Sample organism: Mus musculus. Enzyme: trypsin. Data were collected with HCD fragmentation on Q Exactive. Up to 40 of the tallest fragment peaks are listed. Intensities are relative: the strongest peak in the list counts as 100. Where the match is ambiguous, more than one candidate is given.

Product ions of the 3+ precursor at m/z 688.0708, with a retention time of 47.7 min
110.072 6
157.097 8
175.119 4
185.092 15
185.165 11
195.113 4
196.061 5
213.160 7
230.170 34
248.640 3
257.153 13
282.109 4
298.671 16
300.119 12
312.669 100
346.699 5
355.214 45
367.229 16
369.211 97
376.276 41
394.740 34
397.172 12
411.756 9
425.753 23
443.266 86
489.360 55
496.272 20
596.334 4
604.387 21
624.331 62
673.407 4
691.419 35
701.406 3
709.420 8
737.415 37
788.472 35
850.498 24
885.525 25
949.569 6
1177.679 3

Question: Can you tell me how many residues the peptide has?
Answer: 14 residues in total.

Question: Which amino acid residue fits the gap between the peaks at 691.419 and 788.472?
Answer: The interval measures 97.053 and matches proline (P), residue mass 97.053.

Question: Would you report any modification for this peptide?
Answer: Yes. To be listed: a TMT 6/10/11-plex tag on the N-terminus and a TMT 6/10/11-plex tag on K14.

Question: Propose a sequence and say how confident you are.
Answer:
  (tmt)-HEQILVLDPPSDLK(tmt), near certain, 99%

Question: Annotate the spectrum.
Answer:
imm(H)	110.072
int. PS-CO	157.097
int. PS	185.092
int. LV-CO	185.165
int. PP	195.113
int. LV	213.160
tag ion	230.170
b2 2+	248.640
int. PSD-H2O	282.109
int. PSD	300.119
b3 2+	312.669
b1	367.229
b4 2+	369.211
y1	376.276
y5 2+	394.740
int. DPPS	397.172
b5 2+	425.753
y6 2+	443.266
y2	489.360
b2	496.272
a3	596.334
y3	604.387
b3	624.331
y4-H2O	673.407
y4	691.419
a4	709.420
b4	737.415
y5	788.472
b5	850.498
y6	885.525
b6	949.569
b8	1177.679